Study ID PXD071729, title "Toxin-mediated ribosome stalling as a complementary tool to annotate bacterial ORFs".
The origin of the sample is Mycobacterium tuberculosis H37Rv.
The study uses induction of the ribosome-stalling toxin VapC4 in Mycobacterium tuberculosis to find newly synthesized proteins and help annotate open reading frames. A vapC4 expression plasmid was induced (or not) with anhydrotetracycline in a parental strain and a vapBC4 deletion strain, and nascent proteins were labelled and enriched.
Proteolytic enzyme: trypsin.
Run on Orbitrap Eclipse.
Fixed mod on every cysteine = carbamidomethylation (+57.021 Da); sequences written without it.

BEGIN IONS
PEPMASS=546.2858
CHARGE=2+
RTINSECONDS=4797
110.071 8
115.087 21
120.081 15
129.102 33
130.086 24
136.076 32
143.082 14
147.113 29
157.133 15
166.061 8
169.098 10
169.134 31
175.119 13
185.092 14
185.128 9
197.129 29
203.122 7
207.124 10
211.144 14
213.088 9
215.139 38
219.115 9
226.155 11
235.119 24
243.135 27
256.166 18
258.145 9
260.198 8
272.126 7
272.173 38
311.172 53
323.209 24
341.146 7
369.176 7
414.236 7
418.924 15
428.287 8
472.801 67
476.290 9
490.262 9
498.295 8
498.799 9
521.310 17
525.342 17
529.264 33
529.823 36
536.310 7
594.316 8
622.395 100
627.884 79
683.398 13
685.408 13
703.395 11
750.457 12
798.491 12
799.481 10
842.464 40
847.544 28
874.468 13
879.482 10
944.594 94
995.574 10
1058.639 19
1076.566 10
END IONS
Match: DPETLEFIK, 90%
Modifications: none
Precursor error: +2.2 ppm
Backbone bonds with an ion: 4 of 8
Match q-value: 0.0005
Protein match: Possible carboxylase (Rv1722, P71980)
Protein positions: 93-101
Measured neutral mass: 1090.557 Da
Residues whose order the peaks leave open: D1-P2, E3-L5, E6-F7
Assigned peaks: F immonium = 120.081 | y1-H2O = 129.102 | y1-NH3 = 130.086 | y1 = 147.113 | a2 = 185.092 | b2 = 213.088 | y2 = 260.198 | y4 = 536.310 | y7 = 879.482
Probable co-eluting peptide: AALEPVNPPKPPPAIK/3 at m/z 546.99, with b2 = 143.082 | b3 = 256.166 | y4 = 428.287 | y5 = 525.342 | y6 = 622.395 | y8 = 847.544 | y9 = 944.594 | y10 = 1058.639